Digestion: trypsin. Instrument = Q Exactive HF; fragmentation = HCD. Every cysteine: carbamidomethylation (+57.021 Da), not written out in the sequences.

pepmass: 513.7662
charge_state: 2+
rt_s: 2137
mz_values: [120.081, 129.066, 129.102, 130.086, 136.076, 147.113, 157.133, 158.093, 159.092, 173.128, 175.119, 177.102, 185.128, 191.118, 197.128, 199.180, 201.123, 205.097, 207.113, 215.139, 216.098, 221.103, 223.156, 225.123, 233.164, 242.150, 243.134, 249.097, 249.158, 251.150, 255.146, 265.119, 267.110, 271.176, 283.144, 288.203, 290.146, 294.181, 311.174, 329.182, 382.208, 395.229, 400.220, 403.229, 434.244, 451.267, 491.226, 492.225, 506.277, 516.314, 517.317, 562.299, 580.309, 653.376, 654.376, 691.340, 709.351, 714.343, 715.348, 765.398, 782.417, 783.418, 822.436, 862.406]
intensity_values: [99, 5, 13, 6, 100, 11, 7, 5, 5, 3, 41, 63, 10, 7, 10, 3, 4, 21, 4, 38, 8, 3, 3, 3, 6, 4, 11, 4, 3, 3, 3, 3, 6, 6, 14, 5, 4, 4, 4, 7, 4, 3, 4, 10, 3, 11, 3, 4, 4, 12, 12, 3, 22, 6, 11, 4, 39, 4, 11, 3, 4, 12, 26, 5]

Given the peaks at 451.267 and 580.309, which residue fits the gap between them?
A residue mass of 129.043, that of glutamate (E), matches the observed gap of 129.042.

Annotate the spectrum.
175.119 y1+ +R; 288.203 y2+ +L; 451.267 y3+ +Y; 580.309 y4+ +E; 709.351 y5+ +E; 822.436 y6+ +L; 205.097 b2+ +GF; 158.093 y1-NH3+; 271.176 y2-NH3+; 434.244 y3-NH3+; 562.299 y4-H2O+; 691.340 y5-H2O+; 177.102 a2+; 215.139 internal LE-CO; 225.123 internal LE-H2O; 243.134 internal LE; 120.081 immonium F; 136.076 immonium Y

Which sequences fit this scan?
- GFLEEYLR (prob. 99%)

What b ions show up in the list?
b2.

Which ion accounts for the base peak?
That's immonium Y at m/z 136.076, in other words the immonium ion of tyrosine.

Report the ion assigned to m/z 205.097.
You are looking at b2+ at m/z 205.097, which corresponds to the first 2 residues (GF), charge 1+.